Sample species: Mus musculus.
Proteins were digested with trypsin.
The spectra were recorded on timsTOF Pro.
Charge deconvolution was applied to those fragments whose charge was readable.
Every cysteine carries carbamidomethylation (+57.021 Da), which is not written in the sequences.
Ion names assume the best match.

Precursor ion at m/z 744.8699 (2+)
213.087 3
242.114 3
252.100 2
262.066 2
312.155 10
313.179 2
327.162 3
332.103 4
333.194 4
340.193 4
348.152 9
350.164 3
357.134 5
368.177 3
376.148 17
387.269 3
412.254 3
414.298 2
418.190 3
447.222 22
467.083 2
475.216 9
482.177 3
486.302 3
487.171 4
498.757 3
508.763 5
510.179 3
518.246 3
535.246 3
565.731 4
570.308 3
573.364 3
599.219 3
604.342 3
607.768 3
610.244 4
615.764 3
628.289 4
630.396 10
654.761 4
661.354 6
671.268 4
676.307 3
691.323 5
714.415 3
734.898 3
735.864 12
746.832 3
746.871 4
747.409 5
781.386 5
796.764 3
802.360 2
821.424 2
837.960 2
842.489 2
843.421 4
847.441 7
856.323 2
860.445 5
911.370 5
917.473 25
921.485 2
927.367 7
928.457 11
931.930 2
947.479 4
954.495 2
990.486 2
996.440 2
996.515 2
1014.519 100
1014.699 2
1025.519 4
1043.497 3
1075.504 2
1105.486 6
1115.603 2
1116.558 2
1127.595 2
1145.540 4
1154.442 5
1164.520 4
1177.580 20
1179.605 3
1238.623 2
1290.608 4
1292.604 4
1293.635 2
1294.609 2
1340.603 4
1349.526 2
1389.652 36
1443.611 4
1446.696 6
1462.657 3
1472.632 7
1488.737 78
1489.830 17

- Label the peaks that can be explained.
  312.155 [b3+], 376.148 [internal-PDY], 387.269 [y3+], 447.222 [a4+], 475.216 [b4+], 498.757 [y10-H2O++], 573.364 [y5+], 630.396 [y6+], 735.864 [p-H2O++], 843.421 [y8-NH3+], 860.445 [y8+], 917.473 [y9+], 996.515 [y10-H2O+], 1014.519 [y10+], 1177.580 [y11+], 1292.604 [y12+], 1389.652 [y13+], 1488.737 [p+]

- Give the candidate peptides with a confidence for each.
  1) VPDYPGDDGSVLVR: very strong, 99%

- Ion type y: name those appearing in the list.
  y3, y5, y6, y8, y9, y10, y11, y12 and y13.